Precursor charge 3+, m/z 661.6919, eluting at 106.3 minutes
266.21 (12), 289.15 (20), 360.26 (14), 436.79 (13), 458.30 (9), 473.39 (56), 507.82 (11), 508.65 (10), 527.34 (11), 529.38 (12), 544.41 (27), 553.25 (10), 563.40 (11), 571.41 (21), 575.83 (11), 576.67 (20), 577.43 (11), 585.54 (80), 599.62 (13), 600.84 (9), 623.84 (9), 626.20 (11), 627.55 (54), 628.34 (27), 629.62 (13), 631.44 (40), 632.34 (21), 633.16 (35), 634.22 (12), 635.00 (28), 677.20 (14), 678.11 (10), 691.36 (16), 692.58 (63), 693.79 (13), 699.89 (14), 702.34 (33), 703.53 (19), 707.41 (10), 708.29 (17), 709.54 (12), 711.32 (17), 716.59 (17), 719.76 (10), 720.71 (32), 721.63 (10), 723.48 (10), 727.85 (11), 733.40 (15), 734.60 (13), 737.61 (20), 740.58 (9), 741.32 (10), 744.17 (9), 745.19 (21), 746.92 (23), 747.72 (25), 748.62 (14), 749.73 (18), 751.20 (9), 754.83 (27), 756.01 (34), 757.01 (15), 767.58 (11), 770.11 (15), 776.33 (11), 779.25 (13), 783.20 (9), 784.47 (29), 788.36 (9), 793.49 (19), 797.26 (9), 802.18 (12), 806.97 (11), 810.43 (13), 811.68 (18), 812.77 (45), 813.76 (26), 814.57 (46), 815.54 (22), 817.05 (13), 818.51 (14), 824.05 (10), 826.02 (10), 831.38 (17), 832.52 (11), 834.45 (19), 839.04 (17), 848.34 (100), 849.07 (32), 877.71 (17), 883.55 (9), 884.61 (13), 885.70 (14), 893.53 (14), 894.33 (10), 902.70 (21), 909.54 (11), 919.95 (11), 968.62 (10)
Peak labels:
y(3): 289.15
y(4): 360.26
b(4): 458.30
y(5): 473.39
y(6): 544.41
b(5): 571.41
y(13)++: 585.54
y(7): 631.44
y(7) iso1: 632.34
y(8): 702.34
y(8) iso1: 703.53
b(14)++: 720.71
b(15)++: 756.01
b(16)++: 812.77
b(7): 814.57
b(7) iso1: 815.54
b(17)++: 848.34
b(8)-H2O: 893.53
b(9): 968.62
Putative peptide: SKELIGWPGIAEASAIAGGR (secure)
Mass error: -2.3 ppm
Share of listed intensity explained: 34%
Bonds covered: 10 of 19
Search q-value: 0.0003
Species: Haloferax volcanii
Stretches of unproven order: S1-L4, G6-W7, P8-G9, I10-E12, G18-R20

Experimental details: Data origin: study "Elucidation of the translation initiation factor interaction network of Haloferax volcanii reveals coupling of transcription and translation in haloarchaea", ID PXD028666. The analysed material came from Haloferax volcanii. The sample: material: cytoplasmic extract, nickel affinity eluate; extract: His6-tag co-affinity isolation, tryptic digest. Protease for the digest: trypsin. Spectra from LTQ Orbitrap Velos, fragmentation method CID. The fragment scans are low resolution (about ±0.5 m/z).